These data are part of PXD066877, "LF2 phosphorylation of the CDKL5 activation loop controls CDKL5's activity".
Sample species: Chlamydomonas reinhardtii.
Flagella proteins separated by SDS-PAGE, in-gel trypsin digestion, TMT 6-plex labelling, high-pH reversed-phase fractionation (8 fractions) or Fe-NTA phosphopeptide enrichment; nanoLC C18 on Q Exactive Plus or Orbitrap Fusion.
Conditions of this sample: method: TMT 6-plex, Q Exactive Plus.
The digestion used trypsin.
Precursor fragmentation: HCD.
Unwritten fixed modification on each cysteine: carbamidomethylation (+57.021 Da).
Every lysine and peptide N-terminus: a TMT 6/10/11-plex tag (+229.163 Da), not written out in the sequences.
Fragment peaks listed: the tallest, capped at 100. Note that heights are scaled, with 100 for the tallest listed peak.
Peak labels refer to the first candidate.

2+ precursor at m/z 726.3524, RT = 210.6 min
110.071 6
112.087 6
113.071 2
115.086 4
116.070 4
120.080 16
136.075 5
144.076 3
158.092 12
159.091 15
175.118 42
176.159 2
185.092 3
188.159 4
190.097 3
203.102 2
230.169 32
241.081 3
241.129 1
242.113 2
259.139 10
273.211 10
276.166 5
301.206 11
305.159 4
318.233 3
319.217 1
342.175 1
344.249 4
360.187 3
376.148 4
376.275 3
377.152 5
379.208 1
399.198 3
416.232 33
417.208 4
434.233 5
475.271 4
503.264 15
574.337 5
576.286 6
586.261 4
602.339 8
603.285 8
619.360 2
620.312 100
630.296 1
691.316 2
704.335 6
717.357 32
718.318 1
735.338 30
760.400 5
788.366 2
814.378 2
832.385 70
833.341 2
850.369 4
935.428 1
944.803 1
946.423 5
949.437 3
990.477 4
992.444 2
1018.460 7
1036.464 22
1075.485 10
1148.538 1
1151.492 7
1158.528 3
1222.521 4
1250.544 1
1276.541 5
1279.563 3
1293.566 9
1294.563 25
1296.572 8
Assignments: 175.118 = y1 +R, 276.166 = y2 +T, 434.233 = y4 +GT, 620.312 = y5 +W, 735.338 = y6 +D, 850.369 = y7 +D, 949.437 = y8 +V, 1036.464 = y9 +S, 1151.492 = y10 +D, 301.206 = b1 +A, 416.232 = b2 +D, 503.264 = b3 +S, 717.357 = b5 +VD, 832.385 = b6 +D, 1018.460 = b7 +W, 1075.485 = b8 +G, 158.092 = y1-NH3, 259.139 = y2-NH3, 360.187 = y3-NH3, 417.208 = y4-NH3, 603.285 = y5-NH3, 718.318 = y6-NH3, 833.341 = y7-NH3, 814.378 = b6-H2O, 1158.528 = b9-H2O, 273.211 = a1, 475.271 = a3, 185.092 = int. TT-H2O, 203.102 = int. TT, 112.087 = imm R-NH3, 159.091 = imm W, 230.169 = whole tag
ID: ADSVDDWGTTR
Confidence: 99%
Mods: only the fixed ones
Formula: C58[13C]4H95N16[15N]O23
Calculated monoisotopic mass: 1450.6891 Da
Mass error: +0.8 ppm
Bonds covered: 10 of 10
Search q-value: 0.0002
Protein's organism: Chlamydomonas reinhardtii
Order taken from the database: none